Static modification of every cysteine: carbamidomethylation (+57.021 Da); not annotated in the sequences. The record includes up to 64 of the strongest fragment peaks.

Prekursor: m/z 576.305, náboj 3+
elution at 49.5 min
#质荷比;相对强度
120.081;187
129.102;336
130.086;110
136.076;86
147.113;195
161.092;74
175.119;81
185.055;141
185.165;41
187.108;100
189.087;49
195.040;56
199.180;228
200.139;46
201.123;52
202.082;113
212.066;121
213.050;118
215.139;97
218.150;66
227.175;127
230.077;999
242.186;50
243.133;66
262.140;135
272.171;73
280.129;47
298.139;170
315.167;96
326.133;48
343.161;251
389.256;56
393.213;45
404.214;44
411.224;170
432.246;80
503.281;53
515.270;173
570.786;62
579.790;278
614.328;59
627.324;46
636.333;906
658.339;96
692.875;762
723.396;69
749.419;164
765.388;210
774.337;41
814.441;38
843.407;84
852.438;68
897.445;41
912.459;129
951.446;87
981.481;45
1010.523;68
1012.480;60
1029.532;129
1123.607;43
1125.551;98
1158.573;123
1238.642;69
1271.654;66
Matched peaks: y1 +K at 147.11; y2 +D at 262.14; y4 +GL at 432.25; y6 +PE at 658.34; y7 +R at 814.44; y9 +SQ at 1029.53; y9++ at 515.27; y10 +E at 1158.57; y10++ at 579.79; y11 +L at 1271.65; y11++ at 636.33; y12++ +I at 692.88; y13++ +I at 749.42; b2 +DN at 230.08; b3 +I at 343.16; y1-H2O at 129.10; y1-NH3 at 130.09; y10-H2O++ at 570.79; y11-H2O++ at 627.32; b2-H2O at 212.07; b2-NH3 at 213.05; b3-NH3 at 326.13; a2 at 202.08; a3 at 315.17; internal II-CO at 199.18; internal LE-CO at 215.14; internal II at 227.18; internal LE at 243.13
Matches: {"DNIILESQRPEGLDK": "99%"}
Elemental formula: C73H123N21O27
Monoisotopic mass: 1725.8897 Da
Explained intensity: 68%
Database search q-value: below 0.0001
Stretches of unproven order: D1-N2, S7-Q8, P10-E11, G12-L13

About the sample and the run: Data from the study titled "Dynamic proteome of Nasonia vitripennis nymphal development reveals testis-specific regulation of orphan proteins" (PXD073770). The origin of the sample is Nasonia vitripennis. Proteins were digested with trypsin. Mass spectrometer used: Q Exactive HF.